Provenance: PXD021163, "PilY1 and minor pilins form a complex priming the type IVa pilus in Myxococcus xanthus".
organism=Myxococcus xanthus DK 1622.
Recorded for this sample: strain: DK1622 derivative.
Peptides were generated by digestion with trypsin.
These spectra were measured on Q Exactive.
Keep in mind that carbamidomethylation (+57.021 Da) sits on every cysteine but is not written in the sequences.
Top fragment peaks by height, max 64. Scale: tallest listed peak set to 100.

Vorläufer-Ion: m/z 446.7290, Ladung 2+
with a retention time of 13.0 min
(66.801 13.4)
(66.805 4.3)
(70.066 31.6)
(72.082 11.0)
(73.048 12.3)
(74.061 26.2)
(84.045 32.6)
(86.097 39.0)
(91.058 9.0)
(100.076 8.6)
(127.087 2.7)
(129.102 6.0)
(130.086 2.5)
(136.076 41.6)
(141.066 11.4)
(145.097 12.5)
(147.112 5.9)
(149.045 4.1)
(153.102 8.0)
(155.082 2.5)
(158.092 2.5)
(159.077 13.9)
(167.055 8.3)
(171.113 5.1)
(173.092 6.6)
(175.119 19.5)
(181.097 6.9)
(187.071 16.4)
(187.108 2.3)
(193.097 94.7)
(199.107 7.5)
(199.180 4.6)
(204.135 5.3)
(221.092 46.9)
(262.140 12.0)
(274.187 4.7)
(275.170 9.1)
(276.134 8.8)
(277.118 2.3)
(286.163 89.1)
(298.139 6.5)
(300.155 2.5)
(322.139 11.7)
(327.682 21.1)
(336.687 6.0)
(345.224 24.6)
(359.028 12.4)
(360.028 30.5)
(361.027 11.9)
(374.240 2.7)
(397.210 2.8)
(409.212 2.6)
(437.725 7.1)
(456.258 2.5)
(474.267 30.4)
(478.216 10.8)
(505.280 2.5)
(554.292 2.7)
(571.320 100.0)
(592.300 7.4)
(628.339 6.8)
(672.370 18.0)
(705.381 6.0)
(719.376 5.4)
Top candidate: GYTPEAVR [99%]
Mods: none
Mass error: -1.8 ppm
Bonds covered: 6 of 7
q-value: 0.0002
Protein: Peptidase, M16 (Pitrilysin) family (MXAN_1624, Q1DBU7)
Position in protein: 215-222
Organism: Myxococcus xanthus
Precursor neutral mass: 891.443 Da
Fragment assignments: 70.066 is imm. P, 72.082 is imm. V, 74.061 is imm. T, 84.045 is imm. E-H2O, 136.076 is imm. Y, 158.092 is y1-NH3, 171.113 is int(AV), 175.119 is y1, 181.097 is int(TP-H2O), 193.097 is a2, 199.107 is int(TP), 221.092 is b2, 274.187 is y2, 286.163 is y5 2+, 298.139 is int(PEA), 300.155 is int(EAV), 322.139 is b3, 327.682 is y6-H2O 2+, 336.687 is y6 2+, 345.224 is y3, 397.210 is int(PEAV), 409.212 is y7-H2O 2+, 437.725 is precursor-H2O 2+, 456.258 is y4-H2O, 474.267 is y4, 554.292 is y5-NH3, 571.320 is y5, 672.370 is y6